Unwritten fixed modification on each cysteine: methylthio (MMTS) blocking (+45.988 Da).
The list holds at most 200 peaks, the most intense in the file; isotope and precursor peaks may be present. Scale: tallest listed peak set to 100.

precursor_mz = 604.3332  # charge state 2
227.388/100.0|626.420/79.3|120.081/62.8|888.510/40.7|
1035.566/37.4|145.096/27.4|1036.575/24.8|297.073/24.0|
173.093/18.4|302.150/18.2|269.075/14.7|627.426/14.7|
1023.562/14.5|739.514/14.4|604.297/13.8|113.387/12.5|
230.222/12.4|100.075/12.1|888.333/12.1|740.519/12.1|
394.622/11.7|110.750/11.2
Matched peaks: 626.420 (y6+) | 739.514 (y7+) | 888.510 (y8+) | 1035.566 (y9+) | 173.093 (b2+) | 302.150 (b3-H2O+) | 145.096 (a2+) | 297.073 (int. FC) | 120.081 (imm. F) | 627.426 (y6+ M+1) | 740.519 (y7+ M+1) | 1036.575 (y9+ M+1)
Possible sequences:
  ATFCLPILGVK (90%)
PTMs: only the fixed ones
Molecular formula: C56H94N12O13S2
Calculated mass: 1206.6505 Da
Share of listed intensity explained: 64%
Cleavages seen: 4 of 10
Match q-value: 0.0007
Protein match: Ribosome biogenesis protein NSA2 homolog (NSA2, O95478)
Position in protein: 190-200
Taxon: Homo sapiens
Measured neutral mass: 1206.652 Da

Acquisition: This one is from Homo sapiens. Protease for the digest: trypsin. The mass spectrometer was Q Exactive HF-X.